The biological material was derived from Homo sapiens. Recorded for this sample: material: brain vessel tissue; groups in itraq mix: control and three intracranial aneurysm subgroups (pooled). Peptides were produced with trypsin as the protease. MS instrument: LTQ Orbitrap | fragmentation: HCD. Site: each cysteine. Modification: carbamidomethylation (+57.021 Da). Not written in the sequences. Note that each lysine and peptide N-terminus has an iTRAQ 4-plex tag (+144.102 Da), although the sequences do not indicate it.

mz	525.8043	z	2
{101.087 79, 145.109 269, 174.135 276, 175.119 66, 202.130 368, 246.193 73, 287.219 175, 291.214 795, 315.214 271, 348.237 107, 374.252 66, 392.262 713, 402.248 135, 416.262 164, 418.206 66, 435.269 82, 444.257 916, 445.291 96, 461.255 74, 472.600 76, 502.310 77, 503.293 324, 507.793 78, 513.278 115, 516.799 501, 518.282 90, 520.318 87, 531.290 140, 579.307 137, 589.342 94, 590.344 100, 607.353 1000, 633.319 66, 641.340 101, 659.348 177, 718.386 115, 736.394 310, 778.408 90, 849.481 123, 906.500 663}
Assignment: GLESQTK - firm, 99%
Modifications: only the fixed ones
Backbone bonds with an ion: 6 of 6
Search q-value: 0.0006
Neutral mass: 1049.594 Da
Order not fixed by the main ion series: none
Annotation: 607.353 -> y_4 | 444.257 -> b_3 | 291.214 -> y_1 | 392.262 -> y_2 | 516.799 -> p-H2O++ | 202.130 -> b_1 | 503.293 -> y_3-NH3 | 736.394 -> y_5 | 174.135 -> a_1 | 315.214 -> b_2 | 145.109 -> tag ion | 659.348 -> b_5 | 287.219 -> a_2 | 416.262 -> a_3 | 531.290 -> b_4 | 849.481 -> y_6 | 718.386 -> y_5-H2O | 513.278 -> b_4-H2O | 641.340 -> b_5-H2O | 589.342 -> y_4-H2O | 520.318 -> y_3 | 502.310 -> y_3-H2O | 374.252 -> y_2-H2O